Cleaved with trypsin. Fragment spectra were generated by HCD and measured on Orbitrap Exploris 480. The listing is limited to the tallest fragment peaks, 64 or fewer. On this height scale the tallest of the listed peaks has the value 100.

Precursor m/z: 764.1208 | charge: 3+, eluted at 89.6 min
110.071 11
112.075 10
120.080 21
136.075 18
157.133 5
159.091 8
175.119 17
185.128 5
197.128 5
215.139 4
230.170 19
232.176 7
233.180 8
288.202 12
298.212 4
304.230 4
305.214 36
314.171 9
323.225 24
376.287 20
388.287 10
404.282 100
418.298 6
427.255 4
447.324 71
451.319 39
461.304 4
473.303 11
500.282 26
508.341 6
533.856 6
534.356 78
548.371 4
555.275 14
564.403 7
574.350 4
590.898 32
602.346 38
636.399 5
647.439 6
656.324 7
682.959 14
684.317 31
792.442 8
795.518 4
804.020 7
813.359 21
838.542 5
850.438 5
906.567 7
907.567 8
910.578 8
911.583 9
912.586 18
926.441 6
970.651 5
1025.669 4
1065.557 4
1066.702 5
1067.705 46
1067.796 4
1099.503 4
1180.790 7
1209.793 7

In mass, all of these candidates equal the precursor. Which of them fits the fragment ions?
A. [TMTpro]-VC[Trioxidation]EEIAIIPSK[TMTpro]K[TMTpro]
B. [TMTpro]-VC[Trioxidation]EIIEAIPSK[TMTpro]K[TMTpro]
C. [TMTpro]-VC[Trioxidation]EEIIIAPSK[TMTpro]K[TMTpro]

Option: A; peptide: [TMTpro]-VC[Trioxidation]EEIAIIPSK[TMTpro]K[TMTpro].

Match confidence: high
Fragment assignments: 157.13 (int(IA-CO)), 185.13 (int(IA)), 298.21 (int(IAI)), 305.21 (cleaved tag), 314.17 (int(EIA)), 376.29 (a1), 404.28 (b1), 427.26 (int(EIAI)), 451.32 (y1), 534.36 (y4 2+), 555.28 (b2), 590.90 (y5 2+), 647.44 (y6 2+), 656.32 (a3), 682.96 (y7 2+), 684.32 (b3), 804.02 (y9 2+), 813.36 (b4), 926.44 (b5), 970.65 (y3), 1067.71 (y4), 1180.79 (y5)